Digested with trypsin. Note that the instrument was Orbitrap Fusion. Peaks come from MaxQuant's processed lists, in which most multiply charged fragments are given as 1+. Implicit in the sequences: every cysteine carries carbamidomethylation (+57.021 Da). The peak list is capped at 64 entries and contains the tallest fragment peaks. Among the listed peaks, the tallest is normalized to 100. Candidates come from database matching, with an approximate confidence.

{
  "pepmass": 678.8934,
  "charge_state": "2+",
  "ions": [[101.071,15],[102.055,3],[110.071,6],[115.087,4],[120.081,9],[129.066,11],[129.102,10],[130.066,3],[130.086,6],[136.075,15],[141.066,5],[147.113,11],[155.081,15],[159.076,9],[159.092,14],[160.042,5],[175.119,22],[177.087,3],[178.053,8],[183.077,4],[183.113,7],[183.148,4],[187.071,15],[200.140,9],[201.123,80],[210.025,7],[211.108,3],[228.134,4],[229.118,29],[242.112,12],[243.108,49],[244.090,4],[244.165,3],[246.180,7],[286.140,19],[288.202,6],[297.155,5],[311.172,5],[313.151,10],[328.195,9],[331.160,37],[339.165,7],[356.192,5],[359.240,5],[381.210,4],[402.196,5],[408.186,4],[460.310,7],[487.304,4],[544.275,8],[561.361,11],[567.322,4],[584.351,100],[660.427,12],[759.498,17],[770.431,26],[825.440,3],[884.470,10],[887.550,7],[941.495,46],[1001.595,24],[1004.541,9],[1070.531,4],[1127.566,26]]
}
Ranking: {"AGNINQVVTTIVK": "99%"}
Modified residues: none
Molecular formula: C59H105N17O19
Bond coverage: 10 of 12
Explained peaks: 101.07 (a2), 129.07 (b2), 129.10 (y1-H2O), 130.09 (y1-NH3), 147.11 (y1), 243.11 (b3), 246.18 (y2), 328.20 (a4), 339.17 (b4-NH3), 356.19 (b4), 460.31 (y4), 561.36 (y5), 660.43 (y6), 759.50 (y7), 887.55 (y8), 1001.60 (y9)